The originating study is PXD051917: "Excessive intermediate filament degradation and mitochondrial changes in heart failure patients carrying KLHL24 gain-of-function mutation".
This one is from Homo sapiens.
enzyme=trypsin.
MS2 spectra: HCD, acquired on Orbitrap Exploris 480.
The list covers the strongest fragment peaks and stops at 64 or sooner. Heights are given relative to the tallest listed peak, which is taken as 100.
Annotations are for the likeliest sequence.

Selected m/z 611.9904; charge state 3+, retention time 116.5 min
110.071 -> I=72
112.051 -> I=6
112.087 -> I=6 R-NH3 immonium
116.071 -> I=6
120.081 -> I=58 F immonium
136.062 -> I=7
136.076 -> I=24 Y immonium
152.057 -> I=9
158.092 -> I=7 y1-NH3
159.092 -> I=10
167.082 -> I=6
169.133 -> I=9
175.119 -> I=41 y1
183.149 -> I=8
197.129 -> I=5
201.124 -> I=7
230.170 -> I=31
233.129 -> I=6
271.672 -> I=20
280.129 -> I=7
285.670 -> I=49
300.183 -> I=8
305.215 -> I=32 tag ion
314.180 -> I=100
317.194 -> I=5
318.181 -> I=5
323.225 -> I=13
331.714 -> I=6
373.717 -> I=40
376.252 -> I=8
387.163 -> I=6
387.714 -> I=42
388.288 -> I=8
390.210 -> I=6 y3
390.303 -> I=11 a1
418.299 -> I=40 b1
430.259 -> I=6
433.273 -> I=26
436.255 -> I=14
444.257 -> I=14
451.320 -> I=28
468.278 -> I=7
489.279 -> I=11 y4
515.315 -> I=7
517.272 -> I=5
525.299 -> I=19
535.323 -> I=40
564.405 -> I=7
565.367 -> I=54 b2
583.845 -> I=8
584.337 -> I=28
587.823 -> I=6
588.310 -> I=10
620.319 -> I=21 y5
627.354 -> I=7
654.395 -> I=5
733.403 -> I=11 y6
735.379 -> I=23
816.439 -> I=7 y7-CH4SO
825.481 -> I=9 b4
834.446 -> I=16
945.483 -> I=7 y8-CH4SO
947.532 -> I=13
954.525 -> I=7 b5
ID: [+304.2071]-IFPYEM[+15.9949]LMVTNR (prob. 99%)
Elemental formula: C77[13C]7H133N17[15N]2O22S2
Mass error: +0.2 ppm
Intensity explained: 31%
Backbone bonds with an ion: 9 of 11
Observed mass: 1832.949 Da
Residues whose order the peaks leave open: P3-Y4, T10-N11